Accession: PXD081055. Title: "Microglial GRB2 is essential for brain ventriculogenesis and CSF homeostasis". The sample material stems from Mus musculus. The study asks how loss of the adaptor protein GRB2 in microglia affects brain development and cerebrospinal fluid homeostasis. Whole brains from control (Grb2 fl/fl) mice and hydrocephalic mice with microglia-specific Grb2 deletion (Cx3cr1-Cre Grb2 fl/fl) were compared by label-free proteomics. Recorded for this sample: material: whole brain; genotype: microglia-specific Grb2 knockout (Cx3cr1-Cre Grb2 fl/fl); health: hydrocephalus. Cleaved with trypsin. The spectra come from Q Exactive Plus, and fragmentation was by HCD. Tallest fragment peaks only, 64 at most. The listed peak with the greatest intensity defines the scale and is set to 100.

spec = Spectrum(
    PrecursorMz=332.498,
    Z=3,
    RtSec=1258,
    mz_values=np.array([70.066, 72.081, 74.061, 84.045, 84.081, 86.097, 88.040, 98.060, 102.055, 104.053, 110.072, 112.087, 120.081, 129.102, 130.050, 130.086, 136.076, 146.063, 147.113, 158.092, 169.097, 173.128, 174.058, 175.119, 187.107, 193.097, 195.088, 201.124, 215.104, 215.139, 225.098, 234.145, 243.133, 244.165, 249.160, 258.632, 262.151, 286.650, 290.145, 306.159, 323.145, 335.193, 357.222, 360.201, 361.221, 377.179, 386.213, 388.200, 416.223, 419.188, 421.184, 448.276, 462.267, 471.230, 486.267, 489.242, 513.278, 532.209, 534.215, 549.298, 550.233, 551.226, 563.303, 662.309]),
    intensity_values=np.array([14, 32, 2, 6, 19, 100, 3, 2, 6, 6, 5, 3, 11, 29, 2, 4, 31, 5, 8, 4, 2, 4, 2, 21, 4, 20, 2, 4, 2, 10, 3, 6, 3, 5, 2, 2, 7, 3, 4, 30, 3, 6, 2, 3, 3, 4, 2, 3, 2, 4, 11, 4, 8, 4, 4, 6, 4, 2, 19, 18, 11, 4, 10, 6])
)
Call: GYLKDEDR (99%)
PTMs: none
Share of listed intensity explained: 45%
Cleavages seen: 6 of 7
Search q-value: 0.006
Protein's organism: Mus musculus
Observed mass: 994.472 Da
Stretches of unproven order: G1-Y2
Assigned peaks:
84.045 imm. E-H2O
84.081 imm. K-NH3
86.097 imm. L/I
88.040 imm. D
102.055 imm. E
112.087 imm. R-NH3
136.076 imm. Y
158.092 y1-NH3
175.119 y1
193.097 a2
290.145 y2
323.145 y5-NH3^2+
388.200 y6^2+
419.188 y3
462.267 b4
534.215 y4
662.309 y5